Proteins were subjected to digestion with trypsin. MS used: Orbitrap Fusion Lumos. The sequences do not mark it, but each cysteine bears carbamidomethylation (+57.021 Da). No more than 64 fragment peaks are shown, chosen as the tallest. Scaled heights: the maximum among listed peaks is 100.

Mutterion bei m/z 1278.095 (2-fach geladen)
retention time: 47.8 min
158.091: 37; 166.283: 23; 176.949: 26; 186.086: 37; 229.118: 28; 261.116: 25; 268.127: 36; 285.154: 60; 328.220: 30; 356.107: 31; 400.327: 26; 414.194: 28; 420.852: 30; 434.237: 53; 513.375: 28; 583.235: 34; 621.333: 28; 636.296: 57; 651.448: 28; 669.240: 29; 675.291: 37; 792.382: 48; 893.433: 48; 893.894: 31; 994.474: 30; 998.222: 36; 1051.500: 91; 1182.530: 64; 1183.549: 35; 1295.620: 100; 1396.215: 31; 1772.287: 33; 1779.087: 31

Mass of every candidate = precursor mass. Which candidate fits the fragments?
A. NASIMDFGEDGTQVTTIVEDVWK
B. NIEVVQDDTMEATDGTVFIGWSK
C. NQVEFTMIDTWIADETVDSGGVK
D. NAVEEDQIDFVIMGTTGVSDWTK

(D)
Matched b and y ions by option: 1 for A, 0 for B, 0 for C and 11 for D.

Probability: 99%
Fragment ions: {"158.091": "a2", "186.086": "b2", "229.118": "int. VE", "268.127": "b3-NH3", "285.154": "b3", "414.194": "b4", "434.237": "y3", "636.296": "y5", "792.382": "y7", "893.433": "y8", "994.474": "y9", "1051.500": "y10", "1182.530": "y11", "1295.620": "y12"}